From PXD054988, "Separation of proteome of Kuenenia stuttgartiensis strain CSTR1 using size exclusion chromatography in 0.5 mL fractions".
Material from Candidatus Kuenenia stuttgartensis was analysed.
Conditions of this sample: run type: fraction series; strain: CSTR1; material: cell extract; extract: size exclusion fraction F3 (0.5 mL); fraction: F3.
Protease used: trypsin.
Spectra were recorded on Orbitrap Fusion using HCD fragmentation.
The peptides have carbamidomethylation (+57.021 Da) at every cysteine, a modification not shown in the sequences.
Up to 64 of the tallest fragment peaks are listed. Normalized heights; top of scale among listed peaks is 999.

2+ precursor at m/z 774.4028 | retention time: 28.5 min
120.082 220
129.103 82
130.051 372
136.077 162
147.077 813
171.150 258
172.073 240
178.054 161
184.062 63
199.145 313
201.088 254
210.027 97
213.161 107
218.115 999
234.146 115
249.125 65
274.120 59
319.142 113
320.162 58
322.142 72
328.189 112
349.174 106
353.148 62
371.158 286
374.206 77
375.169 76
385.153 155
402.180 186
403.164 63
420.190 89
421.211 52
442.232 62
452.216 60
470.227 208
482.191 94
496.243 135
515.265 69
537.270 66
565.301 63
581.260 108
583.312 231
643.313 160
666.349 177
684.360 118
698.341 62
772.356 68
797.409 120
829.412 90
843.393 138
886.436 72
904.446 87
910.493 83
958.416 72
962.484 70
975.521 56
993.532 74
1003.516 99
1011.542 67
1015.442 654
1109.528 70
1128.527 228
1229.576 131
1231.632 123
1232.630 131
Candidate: VVEPGTDVLTYGVAQ, 0.99
Monoisotopic mass: 1546.7879 Da
Mass error: +2.0 ppm
Backbone bonds with an ion: 11 of 14
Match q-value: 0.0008
Termini: one end was not made by the enzyme
Order taken from the database: P4-T6
Annotated peaks: y2 218.115 | y1 147.077 | y1-17 130.051 | b2 199.145 | internal-PGTD 371.158 | a2 171.150 | y2-17 201.088 | b6 583.312 | internal-PGTDV 470.227 | immonium Y 136.077 | b12+i 1232.630 | b12 1231.632 | b8 797.409 | b3 328.189 | internal-VL 213.161 | b9 910.493 | y4 374.206 | b10-18 993.532 | internal-TYG 322.142 | b10 1011.542 | y5 537.270 | b6-18 565.301 | b7 698.341 | internal-YGV 320.162 | internal-TYGV 421.211